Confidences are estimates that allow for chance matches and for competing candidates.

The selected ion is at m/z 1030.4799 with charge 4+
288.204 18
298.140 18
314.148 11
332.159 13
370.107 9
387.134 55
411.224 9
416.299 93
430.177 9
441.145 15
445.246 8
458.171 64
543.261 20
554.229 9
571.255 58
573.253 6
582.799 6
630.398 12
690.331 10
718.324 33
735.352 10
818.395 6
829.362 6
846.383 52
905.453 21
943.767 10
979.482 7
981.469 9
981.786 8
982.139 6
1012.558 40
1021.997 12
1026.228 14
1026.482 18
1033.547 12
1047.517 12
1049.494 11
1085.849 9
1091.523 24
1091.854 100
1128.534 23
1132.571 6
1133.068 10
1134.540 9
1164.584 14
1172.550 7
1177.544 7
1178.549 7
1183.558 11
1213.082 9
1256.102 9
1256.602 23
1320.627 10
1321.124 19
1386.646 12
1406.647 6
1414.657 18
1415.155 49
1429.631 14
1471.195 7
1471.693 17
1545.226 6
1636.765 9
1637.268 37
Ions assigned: 416.30 [y3 +IRK] | 630.40 [y5 +VD] | 905.45 [y7 +C[+57.0215]D] | 1033.55 [y8 +K] | 1164.58 [y9 +M] | 582.80 [y9(2+)] | 979.48 [y16(2+)] | 1133.07 [y19(2+) +GIH] | 1213.08 [y20(2+) +C[+57.0215]] | 1256.60 [y21(2+) +S] | 1321.12 [y22(2+) +E] | 1386.65 [y23(2+) +M] | 1415.16 [y24(2+) +G] | 943.77 [y24(3+)] | 1471.69 [y25(2+) +L] | 981.47 [y25(3+)] | 1545.23 [y26(2+) +F] | 1637.27 [y28(2+) +PS] | 1091.85 [y28(3+)] | 1134.54 [y29(3+) +Q] | 1183.56 [y30(3+) +F] | 387.13 [b3 +C[+57.0215]PE] | 458.17 [b4 +A] | 571.26 [b5 +L] | 718.32 [b6 +F] | 846.38 [b7 +Q] | 1177.54 [b10 +PSF] | 1406.65 [y24-17(2+)] | 829.36 [b7-17] | 430.18 [a4] | 543.26 [a5] | 690.33 [a6] | 818.40 [a7] | 1026.23 [precursor-17(4+)] | 298.14 [int PEA] | 411.22 [int PEAL] | 445.25 [int PSFL] | 1026.48 [precursor-17(4+) 13C] | 1178.55 [b10 13C]
Peptide: C[+57.0215]PEALFQPSFLGMESC[+57.0215]GIHETTFN[+0.9840]SIMKC[+57.0215]DVDIRK [60%]; C[+57.0215]PEALFQPSFLGMESC[+57.0215]GIHETTFNSIMKC[+57.0215]DVDIRK selected as M+1 [10%]; something else [30%]
Precursor neutral mass: 4117.890 Da

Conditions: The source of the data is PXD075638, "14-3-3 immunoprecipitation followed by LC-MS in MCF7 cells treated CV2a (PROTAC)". The sample analysed here came from Homo sapiens. Conditions of this sample: strain: MCF7; material: cells; extract: pan-14-3-3 immunoprecipitation. Digestion enzyme: trypsin. Which instrument and fragmentation? Orbitrap Exploris 480 and HCD.